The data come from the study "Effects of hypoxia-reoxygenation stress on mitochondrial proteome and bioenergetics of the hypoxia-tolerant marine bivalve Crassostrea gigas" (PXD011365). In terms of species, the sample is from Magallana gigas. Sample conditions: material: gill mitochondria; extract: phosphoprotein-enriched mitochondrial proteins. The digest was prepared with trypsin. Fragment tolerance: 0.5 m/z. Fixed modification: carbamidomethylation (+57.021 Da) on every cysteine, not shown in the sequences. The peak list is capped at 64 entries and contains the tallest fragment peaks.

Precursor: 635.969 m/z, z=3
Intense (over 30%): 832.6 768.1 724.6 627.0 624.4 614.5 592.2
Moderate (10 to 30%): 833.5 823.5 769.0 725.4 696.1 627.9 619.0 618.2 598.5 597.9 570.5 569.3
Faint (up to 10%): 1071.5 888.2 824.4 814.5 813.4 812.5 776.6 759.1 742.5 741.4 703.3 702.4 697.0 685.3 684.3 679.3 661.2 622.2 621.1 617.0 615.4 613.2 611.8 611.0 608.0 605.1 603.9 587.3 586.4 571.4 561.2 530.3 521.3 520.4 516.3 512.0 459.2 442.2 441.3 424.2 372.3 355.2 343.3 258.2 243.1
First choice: GGQESGYSTPEGQQQKPK, probability 99%
Molecular formula: C79H124N24O31; Matched intensity: 43%; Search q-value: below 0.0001; Neutral mass: 1904.885 Da; Residues whose order the peaks leave open: G1-Q3, E4-S5, S8-T9, P10-K18
Identified fragments:
mz,ion
520.4,y9(2+)
614.5,y11(2+)
696.1,y12(2+)
724.6,y13(2+)
832.6,y15(2+)
243.1,b3
459.2,b5
516.3,b6
679.3,b7
768.1,y14(2+) or b15(2+)